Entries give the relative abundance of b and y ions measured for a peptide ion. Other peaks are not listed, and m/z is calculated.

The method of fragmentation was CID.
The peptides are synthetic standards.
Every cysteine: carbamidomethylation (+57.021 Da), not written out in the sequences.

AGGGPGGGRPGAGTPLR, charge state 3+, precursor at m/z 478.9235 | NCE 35
243.109 [139][b4]  334.167 [23][b9^2+]  340.162 [46][b5]  385.256 [93][y3]  397.183 [46][b6]  411.204 [46][b11^2+]  446.723 [23][b12^2+]  491.283 [209][y10^2+]  519.794 [465][y11^2+]  548.305 [395][y12^2+]
596.831 [999][y13^2+]  625.342 [116][y14^2+]  653.852 [186][y15^2+]  667.327 [23][b9]  682.363 [93][y16^2+]  768.436 [23][y8]

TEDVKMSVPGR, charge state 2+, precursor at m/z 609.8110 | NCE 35
175.119 [30][y1]  231.098 [90][b2]  232.140 [20][y2]  258.150 [10][y5^2+]  329.193 [420][y3]  346.124 [509][b3]  387.718 [130][y7^2+]  428.262 [160][y4]  437.252 [300][y8^2+]  445.193 [260][b4]
494.766 [450][y9^2+]  515.294 [549][y5]  522.755 [30][b10^2+]  559.287 [60][y10^2+]  573.288 [80][b5]  646.334 [999][y6]  704.328 [250][b6]  774.429 [699][y7]  791.360 [90][b7]  873.497 [190][y8]
890.429 [220][b8]  988.524 [120][y9]  1044.503 [40][b10]

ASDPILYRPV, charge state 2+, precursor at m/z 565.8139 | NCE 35
215.139 [240][y2]  274.103 [60][b3]  324.197 [20][y5^2+]  371.240 [370][y3]  429.266 [999][y7^2+]  458.748 [70][b8^2+]  484.240 [170][b5]  486.779 [290][y8^2+]  507.274 [20][b9^2+]  530.295 [10][y9^2+]
534.303 [679][y4]  597.324 [430][b6]  647.388 [390][y5]  760.388 [390][b7]  857.524 [380][y7]  916.489 [539][b8]  972.551 [70][y8]

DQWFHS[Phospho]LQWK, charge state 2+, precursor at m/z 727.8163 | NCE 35
244.093 [290][b2]  333.192 [400][y2]  371.170 [40][y5^2+]  430.172 [330][b3]  439.700 [170][y6^2+]  441.153 [20][b6^2+]  461.251 [160][y3]  497.695 [40][b7^2+]  513.234 [60][y7^2+]  574.335 [250][y4]
577.241 [280][b4]  606.273 [669][y8^2+]  654.763 [160][b9^2+]  670.303 [999][y9^2+]  714.299 [240][b5]  741.333 [220][y5]  878.392 [270][y6]  881.298 [60][b6]  994.382 [80][b7]  1025.460 [380][y7]
1122.440 [340][b8]  1211.540 [180][y8]  1308.520 [270][b9]

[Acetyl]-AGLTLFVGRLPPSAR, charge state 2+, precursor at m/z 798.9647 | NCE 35
246.156 [10][y2]  284.160 [80][b3]  333.188 [10][y3]  385.208 [190][b4]  398.743 [20][y7^2+]  427.254 [30][y8^2+]  430.241 [110][y4]  476.788 [30][y9^2+]  479.279 [30][b9^2+]  498.292 [200][b5]
527.294 [999][y5]  550.322 [50][y10^2+]  606.864 [130][y11^2+]  632.874 [10][b12^2+]  640.378 [460][y6]  645.361 [240][b6]  657.388 [90][y12^2+]  711.909 [30][b14^2+]  713.930 [60][y13^2+]  742.441 [70][y14^2+]
744.429 [80][b7]  801.451 [10][b8]  853.500 [50][y8]  952.569 [40][y9]  957.552 [629][b9]  1070.636 [719][b10]  1099.637 [60][y10]  1167.688 [60][b11]  1212.721 [20][y11]  1313.769 [20][y12]
1351.773 [60][b13]  1422.810 [290][b14]

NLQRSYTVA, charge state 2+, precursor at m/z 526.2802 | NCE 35
189.123 [100][y2]  290.171 [50][y3]  432.222 [150][b7^2+]  469.259 [100][y8^2+]  481.756 [999][b8^2+]  512.294 [150][b4]  696.367 [50][y6]  762.389 [150][b6]  824.426 [150][y7]  863.437 [350][b7]

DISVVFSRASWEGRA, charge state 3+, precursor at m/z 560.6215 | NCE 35
216.614 [10][y4^2+]  229.118 [100][b2]  303.178 [60][y3]  309.653 [40][y5^2+]  316.150 [40][b3]  353.169 [30][y6^2+]  388.688 [10][y7^2+]  415.219 [60][b4]  432.220 [100][y4]  452.748 [80][b8^2+]
466.738 [50][y8^2+]  488.267 [80][b9^2+]  510.254 [80][y9^2+]  514.287 [80][b5]  531.783 [180][b10^2+]  583.789 [270][y10^2+]  618.299 [130][y5]  624.822 [90][b11^2+]  633.323 [450][y11^2+]  661.356 [60][b6]
682.857 [150][y12^2+]  689.344 [110][b12^2+]  705.331 [90][y6]  717.854 [150][b13^2+]  726.373 [999][y13^2+]  748.388 [70][b7]  776.369 [80][y7]  782.915 [40][y14^2+]  795.905 [190][b14^2+]  904.489 [20][b8]
975.526 [20][b9]  1062.558 [20][b10]

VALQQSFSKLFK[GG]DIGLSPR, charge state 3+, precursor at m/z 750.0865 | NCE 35
272.172 [70][y2]  284.197 [30][b3]  359.204 [200][y3]  412.255 [50][b4]  472.288 [180][y4]  495.274 [30][b9^2+]  500.283 [120][y8^2+]  529.309 [999][y5]  540.314 [80][b5]  551.816 [30][b10^2+]
573.817 [90][y9^2+]  625.351 [40][b11^2+]  627.346 [60][b6]  630.359 [50][y10^2+]  642.393 [350][y6]  694.406 [80][y11^2+]  737.922 [130][y12^2+]  757.420 [270][y7]  774.414 [60][b7]  803.933 [300][b13^2+]
811.457 [230][y13^2+]  854.973 [340][y14^2+]  860.475 [589][b14^2+]  888.986 [150][b15^2+]  919.002 [300][y15^2+]  945.528 [260][b16^2+]  983.031 [150][y16^2+]  989.541 [220][b9]  999.558 [150][y8]  1037.570 [20][b18^2+]
1039.573 [90][y17^2+]  1075.092 [20][y18^2+]  1102.625 [130][b10]  1146.627 [50][y9]  1249.694 [190][b11]  1259.711 [10][y10]

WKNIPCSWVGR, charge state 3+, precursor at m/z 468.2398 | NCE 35
158.094 [10][b2^2+]  175.119 [20][y1]  232.140 [190][y2]  259.148 [40][y4^2+]  302.664 [110][y5^2+]  315.182 [30][b2]  320.184 [80][b5^2+]  331.209 [370][y3]  382.679 [30][y6^2+]  400.200 [290][b6^2+]
429.224 [160][b3]  431.205 [999][y7^2+]  443.716 [80][b7^2+]  487.747 [20][y8^2+]  517.288 [310][y4]  536.755 [90][b8^2+]  542.309 [340][b4]  544.769 [30][y9^2+]  586.289 [130][b9^2+]  604.320 [509][y5]
608.816 [110][y10^2+]  614.800 [50][b10^2+]  639.361 [10][b5]  764.351 [80][y6]  799.392 [60][b6]  861.404 [30][y7]  886.424 [50][b7]